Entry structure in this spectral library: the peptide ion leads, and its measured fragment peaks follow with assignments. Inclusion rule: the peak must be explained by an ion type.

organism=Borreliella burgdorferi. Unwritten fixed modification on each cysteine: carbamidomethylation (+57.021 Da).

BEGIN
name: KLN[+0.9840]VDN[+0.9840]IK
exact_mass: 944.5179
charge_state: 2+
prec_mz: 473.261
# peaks
mz 84.081, ab 69, id imm. K-17
mz 86.097, ab 395, id imm. L/I
mz 88.040, ab 49, id imm. D
mz 129.102, ab 187, id y1-18
mz 130.086, ab 86, id y1-17
mz 147.113, ab 229, id y1
mz 260.197, ab 26, id y2
mz 335.159, ab 16, id b6-17(2+)
mz 343.672, ab 31, id b6(2+)
mz 445.156, ab 17, id int(N[+0.9840]VDN[+0.9840])
mz 571.310, ab 143, id b5
mz 589.320, ab 241, id y5
mz 668.327, ab 19, id b6-18
mz 686.337, ab 121, id b6
mz 687.327, ab 19, id y6-17
mz 704.347, ab 1000, id y6
mz 817.431, ab 46, id y7
END
Reliability: probable